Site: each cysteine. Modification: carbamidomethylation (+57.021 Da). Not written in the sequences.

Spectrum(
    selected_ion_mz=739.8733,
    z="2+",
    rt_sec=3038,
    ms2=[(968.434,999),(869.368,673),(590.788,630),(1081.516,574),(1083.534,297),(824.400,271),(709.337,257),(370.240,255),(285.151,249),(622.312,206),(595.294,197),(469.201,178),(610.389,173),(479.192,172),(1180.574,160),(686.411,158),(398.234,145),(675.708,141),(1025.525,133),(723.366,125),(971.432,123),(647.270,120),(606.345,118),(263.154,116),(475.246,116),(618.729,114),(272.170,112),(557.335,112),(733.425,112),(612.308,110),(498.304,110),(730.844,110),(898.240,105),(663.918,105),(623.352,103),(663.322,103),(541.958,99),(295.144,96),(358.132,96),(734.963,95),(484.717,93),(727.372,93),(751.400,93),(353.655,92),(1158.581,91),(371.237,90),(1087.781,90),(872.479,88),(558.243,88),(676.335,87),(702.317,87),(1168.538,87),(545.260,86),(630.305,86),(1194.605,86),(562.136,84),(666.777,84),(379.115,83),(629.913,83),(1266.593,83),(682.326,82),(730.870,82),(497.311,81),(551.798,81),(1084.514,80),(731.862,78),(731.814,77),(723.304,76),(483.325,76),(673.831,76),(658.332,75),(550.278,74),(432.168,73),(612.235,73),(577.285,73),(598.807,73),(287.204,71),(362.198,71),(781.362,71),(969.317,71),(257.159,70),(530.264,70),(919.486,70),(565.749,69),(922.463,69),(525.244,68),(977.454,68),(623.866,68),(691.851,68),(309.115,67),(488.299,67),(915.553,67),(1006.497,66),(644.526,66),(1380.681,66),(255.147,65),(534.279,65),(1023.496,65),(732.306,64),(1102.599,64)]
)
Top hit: VGQLLVCNCIFR
How sure: almost certain
PTMs: only the fixed ones
Elemental formula: C64H107N19O17S2
Explained intensity: 31%
Neutral mass: 1477.732 Da
Peak annotations:
257.16  a3
285.15  b3
370.24  a4
398.23  b4
484.72  y7++
577.29  y4-H2O
595.29  y4
610.39  b6
709.34  y5
730.87  p-H2O++
869.37  y6
968.43  y7
1081.52  y8
1194.61  y9

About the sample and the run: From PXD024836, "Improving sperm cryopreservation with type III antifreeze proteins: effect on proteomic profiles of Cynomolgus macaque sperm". Sample conditions: organism: Macaca fascicularis; material: sperm. Cleaved with trypsin. For these measurements the instrument was timsTOF Pro.